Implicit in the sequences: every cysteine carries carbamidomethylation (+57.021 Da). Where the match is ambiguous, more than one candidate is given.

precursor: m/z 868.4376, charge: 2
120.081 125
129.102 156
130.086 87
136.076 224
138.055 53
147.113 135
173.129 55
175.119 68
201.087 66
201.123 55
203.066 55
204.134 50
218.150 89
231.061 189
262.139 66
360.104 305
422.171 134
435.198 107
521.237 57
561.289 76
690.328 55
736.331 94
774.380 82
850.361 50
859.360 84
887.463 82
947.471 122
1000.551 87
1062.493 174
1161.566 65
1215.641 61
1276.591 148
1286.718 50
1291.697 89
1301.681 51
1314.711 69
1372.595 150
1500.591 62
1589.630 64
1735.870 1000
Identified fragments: 129.102 [y1-H2O+], 130.086 [y1-NH3+], 136.076 [immonium Y], 147.113 [y1+], 262.139 [y2+], 422.171 [y3+], 435.198 [b3+], 521.237 [y4+], 736.331 [y6+], 774.380 [b6+], 887.463 [b7+], 1000.551 [b8+], 1215.641 [b10+], 1286.718 [a11+], 1301.681 [y11+], 1314.711 [b11+], 1735.870 [prec+]
Assignment: YRDPLEIISQVCDK
Confidence: 0.99
Not ruled out: n/a
PTMs: only the fixed ones | Molecular formula: C75H122N20O25S | Intensity explained: 53% | Species: Mus musculus | Order not shown by the fragments: Y1-D3, P4-E6, S9-Q10

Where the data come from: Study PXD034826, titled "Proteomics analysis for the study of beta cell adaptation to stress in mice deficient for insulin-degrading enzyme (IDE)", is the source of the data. Derived from Mus musculus. The sample: strain: NOD; material: pancreatic islets. Protease: trypsin. Acquisition instrument: timsTOF. Fragments with a clear isotope pattern were recalculated as singly charged ions.